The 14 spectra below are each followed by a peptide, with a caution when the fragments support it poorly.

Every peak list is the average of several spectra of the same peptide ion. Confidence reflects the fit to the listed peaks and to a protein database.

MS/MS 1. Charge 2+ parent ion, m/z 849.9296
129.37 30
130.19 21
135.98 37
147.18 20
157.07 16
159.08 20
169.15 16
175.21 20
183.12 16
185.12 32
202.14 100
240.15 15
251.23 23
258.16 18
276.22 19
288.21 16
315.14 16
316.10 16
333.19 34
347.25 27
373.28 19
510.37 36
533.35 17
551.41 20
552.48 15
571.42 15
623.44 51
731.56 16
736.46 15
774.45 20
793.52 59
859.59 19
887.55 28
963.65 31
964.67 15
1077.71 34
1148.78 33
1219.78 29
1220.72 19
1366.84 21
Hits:
1. SNMFAANGIGILYAEK - 99%
Ions assigned:
129.37 30 none
130.19 21 none
135.98 37 Y immonium
147.18 20 y1
157.07 16 none
159.08 20 none
169.15 16 none
175.21 20 none
183.12 16 none
185.12 32 b2-NH3
202.14 100 b2
240.15 15 none
251.23 23 none
258.16 18 y2-H2O
276.22 19 y2
288.21 16 none
315.14 16 b3-H2O
316.10 16 b3-NH3
333.19 34 b3
347.25 27 y3
373.28 19 none
510.37 36 y4
533.35 17 b5-H2O
551.41 20 b5
552.48 15 none
571.42 15 none
623.44 51 y5
731.56 16 none
736.46 15 b7 or y6
774.45 20 none
793.52 59 y7
859.59 19 none
887.55 28 none
963.65 31 y9
964.67 15 y9 13C
1077.71 34 y10
1148.78 33 y11
1219.78 29 y12
1220.72 19 y12 13C
1366.84 21 y13

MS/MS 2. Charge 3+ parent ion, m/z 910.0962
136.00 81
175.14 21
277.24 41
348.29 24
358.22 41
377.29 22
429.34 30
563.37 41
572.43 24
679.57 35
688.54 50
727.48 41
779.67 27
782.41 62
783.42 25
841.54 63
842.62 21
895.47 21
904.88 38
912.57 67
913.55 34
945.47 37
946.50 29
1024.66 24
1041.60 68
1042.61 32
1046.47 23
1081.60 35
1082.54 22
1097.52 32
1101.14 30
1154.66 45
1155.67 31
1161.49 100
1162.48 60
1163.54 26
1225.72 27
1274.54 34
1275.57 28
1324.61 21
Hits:
1. RTMDM(ox)MYTDITQALEANGIQANPK - 40%
2. RTM(ox)DMMYTDITQALEANGIQANPK - 30%
3. RTMDMM(ox)YTDITQALEANGIQANPK - 25%
The peaks do not settle the modification site.
Ions assigned, taking the likeliest candidate:
136.00 81 Y immonium
175.14 21 none
277.24 41 none
348.29 24 none
358.22 41 y3
377.29 22 none
429.34 30 y4
563.37 41 none
572.43 24 b9-H2O 2+
679.57 35 none
688.54 50 b11 2+
727.48 41 y7
779.67 27 none
782.41 62 b6
783.42 25 b6 13C
841.54 63 y8
842.62 21 y8 13C
895.47 21 y9-NH3
904.88 38 none
912.57 67 y9
913.55 34 y9 13C
945.47 37 b7
946.50 29 none
1024.66 24 y10-NH3
1041.60 68 y10
1042.61 32 y10 13C
1046.47 23 b8
1081.60 35 none
1082.54 22 none
1097.52 32 none
1101.14 30 none
1154.66 45 y11
1155.67 31 y11 13C
1161.49 100 b9
1162.48 60 b9 13C
1163.54 26 none
1225.72 27 y12
1274.54 34 b10
1275.57 28 b10 13C
1324.61 21 none

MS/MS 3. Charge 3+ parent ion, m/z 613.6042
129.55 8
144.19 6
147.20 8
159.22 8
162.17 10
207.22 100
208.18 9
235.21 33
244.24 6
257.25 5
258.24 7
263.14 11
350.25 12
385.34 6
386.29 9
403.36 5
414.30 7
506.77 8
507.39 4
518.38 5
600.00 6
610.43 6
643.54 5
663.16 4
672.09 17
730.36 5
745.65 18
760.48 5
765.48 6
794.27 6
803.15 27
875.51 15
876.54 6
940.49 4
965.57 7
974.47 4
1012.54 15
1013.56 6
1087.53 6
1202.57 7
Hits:
1. SFDFGSWHDELDQQK - 99%
Ions assigned:
129.55 8 none
144.19 6 none
147.20 8 y1
159.22 8 W immonium
162.17 10 none
207.22 100 a2
208.18 9 none
235.21 33 b2
244.24 6 none
257.25 5 y2-H2O
258.24 7 y2-NH3
263.14 11 none
350.25 12 b3
385.34 6 y3-H2O
386.29 9 y3-NH3
403.36 5 y3
414.30 7 b7 2+
506.77 8 y8 2+
507.39 4 none
518.38 5 y4
600.00 6 y9 2+
610.43 6 none
643.54 5 y10 2+
663.16 4 none
672.09 17 y11 2+
730.36 5 none
745.65 18 y12 2+
760.48 5 y6
765.48 6 none
794.27 6 none
803.15 27 y13 2+
875.51 15 y7
876.54 6 none
940.49 4 none
965.57 7 none
974.47 4 none
1012.54 15 y8
1013.56 6 y8 13C
1087.53 6 none
1202.57 7 none

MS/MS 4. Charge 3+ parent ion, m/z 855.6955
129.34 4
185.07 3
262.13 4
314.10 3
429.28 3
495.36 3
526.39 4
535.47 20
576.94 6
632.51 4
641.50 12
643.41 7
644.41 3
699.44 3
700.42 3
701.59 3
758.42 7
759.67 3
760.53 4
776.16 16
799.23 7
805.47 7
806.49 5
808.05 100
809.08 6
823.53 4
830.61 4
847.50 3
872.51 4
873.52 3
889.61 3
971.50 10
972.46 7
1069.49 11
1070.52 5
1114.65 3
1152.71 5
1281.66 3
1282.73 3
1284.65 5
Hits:
1. SSNSTGHSNVPTDPDPDVDHDESR - 90%
Ions assigned:
129.34 4 none
185.07 3 none
262.13 4 y2
314.10 3 none
429.28 3 y7 2+
495.36 3 none
526.39 4 none
535.47 20 none
576.94 6 none
632.51 4 none
641.50 12 y11 2+
643.41 7 none
644.41 3 none
699.44 3 none
700.42 3 none
701.59 3 none
758.42 7 none
759.67 3 none
760.53 4 none
776.16 16 none
799.23 7 none
805.47 7 none
806.49 5 none
808.05 100 none
809.08 6 none
823.53 4 none
830.61 4 none
847.50 3 y15 2+
872.51 4 b9
873.52 3 none
889.61 3 none
971.50 10 b10
972.46 7 none
1069.49 11 y9
1070.52 5 y9 13C
1114.65 3 none
1152.71 5 none
1281.66 3 y11
1282.73 3 y11 13C
1284.65 5 b13

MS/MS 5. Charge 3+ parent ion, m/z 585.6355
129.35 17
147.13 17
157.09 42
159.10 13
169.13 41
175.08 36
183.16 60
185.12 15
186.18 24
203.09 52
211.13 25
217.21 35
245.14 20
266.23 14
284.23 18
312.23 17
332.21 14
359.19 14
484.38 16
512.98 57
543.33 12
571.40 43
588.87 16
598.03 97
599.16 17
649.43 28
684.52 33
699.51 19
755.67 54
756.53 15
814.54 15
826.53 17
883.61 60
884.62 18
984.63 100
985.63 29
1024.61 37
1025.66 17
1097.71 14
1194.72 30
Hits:
1. SDETGAPITGAALSSLHK - 99%
Ions assigned:
129.35 17 none
147.13 17 y1
157.09 42 none
159.10 13 none
169.13 41 none
175.08 36 a2
183.16 60 none
185.12 15 b2-H2O
186.18 24 none
203.09 52 b2
211.13 25 none
217.21 35 b4 2+
245.14 20 none
266.23 14 y2-H2O
284.23 18 y2
312.23 17 none
332.21 14 b3
359.19 14 none
484.38 16 y4
512.98 57 none
543.33 12 b6-H2O
571.40 43 y5
588.87 16 y12-H2O 2+
598.03 97 y12 2+
599.16 17 none
649.43 28 none
684.52 33 y6
699.51 19 none
755.67 54 y7
756.53 15 y7 13C
814.54 15 none
826.53 17 y8
883.61 60 y9
884.62 18 y9 13C
984.63 100 y10
985.63 29 y10 13C
1024.61 37 none
1025.66 17 none
1097.71 14 y11
1194.72 30 y12

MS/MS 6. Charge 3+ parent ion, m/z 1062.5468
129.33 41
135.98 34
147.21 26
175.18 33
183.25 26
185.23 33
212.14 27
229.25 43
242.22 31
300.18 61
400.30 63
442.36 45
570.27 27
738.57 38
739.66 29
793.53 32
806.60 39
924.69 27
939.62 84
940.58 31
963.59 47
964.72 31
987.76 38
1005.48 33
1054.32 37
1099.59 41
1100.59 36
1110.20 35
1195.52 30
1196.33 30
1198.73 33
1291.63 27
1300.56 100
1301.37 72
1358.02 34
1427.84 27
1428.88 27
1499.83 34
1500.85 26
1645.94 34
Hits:
1. TEQNNPLGLEVQLHITEAVC(cam)PALSEPGLR - 90%
Ions assigned:
129.33 41 none
135.98 34 none
147.21 26 none
175.18 33 y1
183.25 26 none
185.23 33 none
212.14 27 none
229.25 43 none
242.22 31 none
300.18 61 none
400.30 63 none
442.36 45 y4
570.27 27 b5-NH3
738.57 38 none
739.66 29 none
793.53 32 none
806.60 39 none
924.69 27 none
939.62 84 y9
940.58 31 y9 13C
963.59 47 none
964.72 31 none
987.76 38 none
1005.48 33 none
1054.32 37 none
1099.59 41 y10
1100.59 36 y10 13C
1110.20 35 y20 2+
1195.52 30 y22 2+ or b11
1196.33 30 none
1198.73 33 y11
1291.63 27 y24-H2O 2+ or y24-NH3 2+
1300.56 100 y24 2+
1301.37 72 none
1358.02 34 none
1427.84 27 none
1428.88 27 none
1499.83 34 y14
1500.85 26 y14 13C
1645.94 34 none

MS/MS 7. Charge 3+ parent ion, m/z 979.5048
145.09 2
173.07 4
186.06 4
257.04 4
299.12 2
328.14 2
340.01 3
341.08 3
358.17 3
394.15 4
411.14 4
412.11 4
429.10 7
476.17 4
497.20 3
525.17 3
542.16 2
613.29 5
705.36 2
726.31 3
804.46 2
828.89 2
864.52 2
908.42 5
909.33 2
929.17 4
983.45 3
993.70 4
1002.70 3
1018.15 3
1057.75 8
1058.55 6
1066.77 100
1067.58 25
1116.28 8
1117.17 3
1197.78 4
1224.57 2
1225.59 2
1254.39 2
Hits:
1. TAANAIYVPPAQQGTIDLQ(deam)SGILHAEEK - 35%
2. TAANAIYVPPAQ(deam)QGTIDLQSGILHAEEK - 30%
3. TAANAIYVPPAQQ(deam)GTIDLQSGILHAEEK - 25%
The peaks do not settle the modification site.
Ions assigned, taking the likeliest candidate:
145.09 2 a2
173.07 4 b2
186.06 4 none
257.04 4 none
299.12 2 none
328.14 2 none
340.01 3 none
341.08 3 b4-NH3
358.17 3 b4
394.15 4 none
411.14 4 b5-H2O
412.11 4 none
429.10 7 b5
476.17 4 y4
497.20 3 none
525.17 3 b6-NH3
542.16 2 b6
613.29 5 y5
705.36 2 b7
726.31 3 y6
804.46 2 b8
828.89 2 none
864.52 2 none
908.42 5 none
909.33 2 none
929.17 4 none
983.45 3 y9
993.70 4 none
1002.70 3 none
1018.15 3 none
1057.75 8 none
1058.55 6 none
1066.77 100 y20 2+
1067.58 25 none
1116.28 8 none
1117.17 3 none
1197.78 4 none
1224.57 2 none
1225.59 2 none
1254.39 2 none

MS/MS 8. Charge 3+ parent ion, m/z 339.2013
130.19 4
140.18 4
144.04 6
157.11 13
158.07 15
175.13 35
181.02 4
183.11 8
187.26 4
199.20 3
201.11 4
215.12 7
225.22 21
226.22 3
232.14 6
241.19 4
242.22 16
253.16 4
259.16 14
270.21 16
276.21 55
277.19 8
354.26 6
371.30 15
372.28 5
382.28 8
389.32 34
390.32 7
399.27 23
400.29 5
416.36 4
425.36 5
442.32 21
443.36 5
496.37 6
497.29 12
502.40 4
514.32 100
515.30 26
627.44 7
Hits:
1. RIEDLITR - 99%
Ions assigned:
130.19 4 none
140.18 4 none
144.04 6 none
157.11 13 y1-H2O
158.07 15 y1-NH3
175.13 35 y1
181.02 4 none
183.11 8 none
187.26 4 none
199.20 3 none
201.11 4 none
215.12 7 none
225.22 21 none
226.22 3 none
232.14 6 none
241.19 4 none
242.22 16 a2
253.16 4 b2-NH3
259.16 14 y2-NH3
270.21 16 b2
276.21 55 y2
277.19 8 none
354.26 6 none
371.30 15 none
372.28 5 none
382.28 8 b3-NH3
389.32 34 y3
390.32 7 y3 13C
399.27 23 b3
400.29 5 b3 13C
416.36 4 none
425.36 5 none
442.32 21 none
443.36 5 none
496.37 6 none
497.29 12 b4-NH3
502.40 4 y4
514.32 100 b4
515.30 26 b4 13C
627.44 7 b5

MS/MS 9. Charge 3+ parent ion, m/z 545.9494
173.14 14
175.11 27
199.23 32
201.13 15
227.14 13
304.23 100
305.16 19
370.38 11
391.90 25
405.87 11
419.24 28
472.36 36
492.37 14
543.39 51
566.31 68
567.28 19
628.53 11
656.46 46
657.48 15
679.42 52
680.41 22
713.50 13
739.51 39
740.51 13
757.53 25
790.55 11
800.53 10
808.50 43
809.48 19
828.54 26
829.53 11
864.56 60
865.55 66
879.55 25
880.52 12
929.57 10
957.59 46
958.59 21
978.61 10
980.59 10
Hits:
1. SRIDALTAELFDER - 99%
Ions assigned:
173.14 14 none
175.11 27 y1
199.23 32 none
201.13 15 none
227.14 13 b2-NH3
304.23 100 y2
305.16 19 none
370.38 11 b7-H2O 2+
391.90 25 none
405.87 11 b8-H2O 2+
419.24 28 y3
472.36 36 b4
492.37 14 none
543.39 51 b5
566.31 68 y4
567.28 19 y4 13C
628.53 11 none
656.46 46 b6
657.48 15 b6 13C
679.42 52 y5
680.41 22 y5 13C
713.50 13 none
739.51 39 b7-H2O
740.51 13 b7-H2O 13C
757.53 25 b7
790.55 11 y6-H2O
800.53 10 none
808.50 43 y6
809.48 19 y6 13C
828.54 26 b8
829.53 11 b8 13C
864.56 60 none
865.55 66 none
879.55 25 y7
880.52 12 y7 13C
929.57 10 none
957.59 46 b9
958.59 21 b9 13C
978.61 10 none
980.59 10 y8

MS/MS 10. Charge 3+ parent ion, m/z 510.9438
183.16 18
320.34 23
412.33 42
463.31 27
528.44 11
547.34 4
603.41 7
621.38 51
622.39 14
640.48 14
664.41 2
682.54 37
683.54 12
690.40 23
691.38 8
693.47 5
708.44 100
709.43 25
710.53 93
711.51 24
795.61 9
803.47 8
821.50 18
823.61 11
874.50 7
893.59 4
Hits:
1. RIAAVQALSGTGAC(cam)R - 90%
Ions assigned:
183.16 18 none
320.34 23 b6 2+
412.33 42 b4 or b8 2+
463.31 27 y4
528.44 11 none
547.34 4 y5-NH3
603.41 7 y6-H2O
621.38 51 y6
622.39 14 y6 13C
640.48 14 none
664.41 2 none
682.54 37 none
683.54 12 none
690.40 23 y7-H2O
691.38 8 y7-H2O 13C
693.47 5 b7-NH3
708.44 100 y7
709.43 25 y7 13C
710.53 93 b7
711.51 24 b7 13C
795.61 9 a8
803.47 8 y8-H2O
821.50 18 y8
823.61 11 b8
874.50 7 y9-H2O
893.59 4 b9-NH3

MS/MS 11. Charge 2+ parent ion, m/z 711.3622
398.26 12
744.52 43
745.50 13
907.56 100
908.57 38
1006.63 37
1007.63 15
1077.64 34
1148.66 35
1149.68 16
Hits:
1. SWAAVYAAELGAGR - 90%
Ions assigned:
398.26 12 b4-H2O
744.52 43 y8
745.50 13 y8 13C
907.56 100 y9
908.57 38 y9 13C
1006.63 37 y10
1007.63 15 y10 13C
1077.64 34 y11
1148.66 35 y12
1149.68 16 y12 13C

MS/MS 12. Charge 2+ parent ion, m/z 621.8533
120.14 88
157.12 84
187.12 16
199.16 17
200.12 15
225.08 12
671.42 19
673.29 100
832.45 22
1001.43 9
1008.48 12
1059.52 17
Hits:
1. VLFPIFDHVR - 60%
Ions assigned:
120.14 88 F immonium
157.12 84 y1-H2O
187.12 16 none
199.16 17 none
200.12 15 none
225.08 12 none
671.42 19 none
673.29 100 y5
832.45 22 b7
1001.43 9 none
1008.48 12 none
1059.52 17 none

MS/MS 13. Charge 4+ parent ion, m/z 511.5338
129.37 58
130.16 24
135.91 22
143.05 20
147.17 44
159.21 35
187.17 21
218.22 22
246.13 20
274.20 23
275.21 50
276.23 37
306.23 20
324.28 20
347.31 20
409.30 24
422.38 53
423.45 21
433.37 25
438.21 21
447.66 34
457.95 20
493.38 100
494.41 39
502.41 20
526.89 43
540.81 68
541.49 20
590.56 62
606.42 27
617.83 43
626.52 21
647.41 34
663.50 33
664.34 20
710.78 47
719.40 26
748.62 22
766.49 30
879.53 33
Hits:
1. SVHNLYRPLVNSGLAFGAK - 99%
Ions assigned:
129.37 58 none
130.16 24 none
135.91 22 none
143.05 20 none
147.17 44 y1
159.21 35 a2
187.17 21 b2
218.22 22 y2
246.13 20 none
274.20 23 none
275.21 50 y3
276.23 37 none
306.23 20 b3-H2O
324.28 20 b3
347.31 20 none
409.30 24 none
422.38 53 y4
423.45 21 y4 13C
433.37 25 none
438.21 21 b4
447.66 34 none
457.95 20 none
493.38 100 y5
494.41 39 y5 13C
502.41 20 none
526.89 43 none
540.81 68 b9 2+
541.49 20 none
590.56 62 b10 2+
606.42 27 y6
617.83 43 none
626.52 21 none
647.41 34 b11 2+
663.50 33 y7
664.34 20 none
710.78 47 none
719.40 26 b13 2+
748.62 22 none
766.49 30 none
879.53 33 none

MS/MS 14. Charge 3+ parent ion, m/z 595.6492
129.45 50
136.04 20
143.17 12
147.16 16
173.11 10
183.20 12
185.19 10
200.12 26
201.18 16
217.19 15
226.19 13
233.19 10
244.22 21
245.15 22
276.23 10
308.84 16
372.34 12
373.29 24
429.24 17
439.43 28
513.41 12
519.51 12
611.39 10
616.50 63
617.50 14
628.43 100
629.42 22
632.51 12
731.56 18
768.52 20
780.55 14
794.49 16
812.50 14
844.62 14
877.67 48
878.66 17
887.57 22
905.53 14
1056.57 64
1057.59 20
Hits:
1. RLWGDPSEDLPFKPK - 99%
Ions assigned:
129.45 50 none
136.04 20 none
143.17 12 none
147.16 16 y1
173.11 10 none
183.20 12 none
185.19 10 none
200.12 26 none
201.18 16 none
217.19 15 none
226.19 13 y2-H2O
233.19 10 none
244.22 21 y2
245.15 22 none
276.23 10 none
308.84 16 y5 2+
372.34 12 y3
373.29 24 none
429.24 17 none
439.43 28 b3-NH3
513.41 12 b4
519.51 12 y4
611.39 10 b5-NH3
616.50 63 y5
617.50 14 y5 13C
628.43 100 b5
629.42 22 b5 13C
632.51 12 none
731.56 18 none
768.52 20 none
780.55 14 none
794.49 16 b7-H2O
812.50 14 b7
844.62 14 y7
877.67 48 none
878.66 17 none
887.57 22 none
905.53 14 none
1056.57 64 b9
1057.59 20 b9 13C

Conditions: Origin (species): Zea mays. Fragmentation type: HCD. Fragment masses are of low resolution, good to about 0.5 m/z.